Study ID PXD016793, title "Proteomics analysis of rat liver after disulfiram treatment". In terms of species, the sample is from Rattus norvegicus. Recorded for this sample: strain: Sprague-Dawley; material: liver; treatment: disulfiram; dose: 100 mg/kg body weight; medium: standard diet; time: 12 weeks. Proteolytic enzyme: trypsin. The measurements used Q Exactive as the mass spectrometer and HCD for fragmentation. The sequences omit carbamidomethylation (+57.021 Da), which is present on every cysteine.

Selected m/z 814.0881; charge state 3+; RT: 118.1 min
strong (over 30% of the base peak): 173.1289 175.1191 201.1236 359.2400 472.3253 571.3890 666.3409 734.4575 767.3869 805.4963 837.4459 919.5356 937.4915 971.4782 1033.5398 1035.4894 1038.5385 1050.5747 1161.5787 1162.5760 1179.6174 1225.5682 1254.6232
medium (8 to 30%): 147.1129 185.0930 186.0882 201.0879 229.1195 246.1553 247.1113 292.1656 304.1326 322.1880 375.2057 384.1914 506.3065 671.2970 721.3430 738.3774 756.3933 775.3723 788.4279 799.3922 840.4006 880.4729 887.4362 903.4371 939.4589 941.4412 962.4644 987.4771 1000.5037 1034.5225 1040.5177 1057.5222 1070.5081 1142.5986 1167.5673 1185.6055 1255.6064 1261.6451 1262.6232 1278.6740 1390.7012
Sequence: SLYKPQASSAEVEMNAYVILAR
Probability: 0.99
Error: -1.8 ppm
Share of listed intensity explained: 47%
Backbone bonds with an ion: 14 of 21
Source protein: C3 and PZP-like, alpha-2-macroglobulin domain containing 8 (Mug6, A0A8I6AG69)
Location: 1199-1220
Residues whose order the peaks leave open: S1-L2, Y3-A7, S8-A10
Explained peaks: 175.1191 [y1+ +R]; 246.1553 [y2+ +A]; 359.2400 [y3+ +L]; 472.3253 [y4+ +I]; 571.3890 [y5+ +V]; 734.4575 [y6+ +Y]; 805.4963 [y7+ +A]; 919.5356 [y8+ +N]; 1050.5747 [y9+ +M]; 1179.6174 [y10+ +E]; 1278.6740 [y11+ +V]; 201.1236 [b2+ +SL]; 788.4279 [b7+]; 1033.5398 [b10+ +SSA]; 1162.5760 [b11+ +E]; 1261.6451 [b12+ +V]; 1390.7012 [b13+ +E]; 173.1289 [a2+]; 186.0882 [internal-NA]; 201.0879 [internal-AE]; 229.1195 [internal-EV]; 292.1656 [internal-YK]
Probable second peptide in the scan: TGLSIHEVYGQSETGITCAIFR, 3+, precursor 813.74. Ions: 322.1880 [y2+]; 506.3065 [y4+]; 666.3409 [y5+]; 738.3774 [b7+]; 767.3869 [y6+]; 837.4459 [b8+]; 880.4729 [y7+]; 937.4915 [y8+]; 1000.5037 [b9+]; 1038.5385 [y9+]; 1254.6232 [y11+]